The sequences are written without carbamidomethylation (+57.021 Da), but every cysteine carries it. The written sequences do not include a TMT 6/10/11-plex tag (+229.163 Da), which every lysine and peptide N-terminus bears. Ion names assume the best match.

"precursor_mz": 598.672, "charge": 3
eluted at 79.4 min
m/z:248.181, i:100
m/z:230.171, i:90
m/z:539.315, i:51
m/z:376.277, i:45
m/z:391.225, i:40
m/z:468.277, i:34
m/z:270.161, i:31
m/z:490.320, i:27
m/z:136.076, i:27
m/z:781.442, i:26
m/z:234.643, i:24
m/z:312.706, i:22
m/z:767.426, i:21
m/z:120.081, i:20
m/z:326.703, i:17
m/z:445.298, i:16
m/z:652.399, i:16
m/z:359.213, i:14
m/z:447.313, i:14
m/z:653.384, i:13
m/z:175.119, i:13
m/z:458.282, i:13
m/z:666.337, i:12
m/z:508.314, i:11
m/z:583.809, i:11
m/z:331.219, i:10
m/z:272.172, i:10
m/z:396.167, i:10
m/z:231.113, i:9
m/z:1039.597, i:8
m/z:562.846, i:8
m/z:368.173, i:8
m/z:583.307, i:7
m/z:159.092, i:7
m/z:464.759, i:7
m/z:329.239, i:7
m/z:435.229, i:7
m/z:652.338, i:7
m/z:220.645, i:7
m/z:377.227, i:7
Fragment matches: y1 +K (376.277), y2 +N (490.320), y3 +Y (653.384), y4 +N (767.426), b1 +T (331.219), b2 +H (468.277), b2(2+) (234.643), b3 +A (539.315), b3(2+) (270.161), b4 +I (652.399), b4(2+) (326.703), b5 +E (781.442), b5(2+) (391.225), b6(2+) +F (464.759), imm. F (120.081), imm. Y (136.076), whole tag (230.171)
Sequences that fit: {"THAIEFVNYNK": "99%"}
Mods: only the fixed ones | Calculated monoisotopic mass: 1792.9878 Da | Explained intensity: 60% | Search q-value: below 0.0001 | Organism: Mus musculus | Measured neutral mass: 1792.994 Da | Order taken from the database: none

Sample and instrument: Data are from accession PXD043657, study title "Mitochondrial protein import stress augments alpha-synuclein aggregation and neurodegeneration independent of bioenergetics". This sample is of Mus musculus origin. Sample conditions: material: spinal cord, Triton X-100 insoluble fraction; extract: 0.5% Triton X-100 insoluble fraction. Enzyme: trypsin. MS/MS acquired on Orbitrap Fusion Lumos.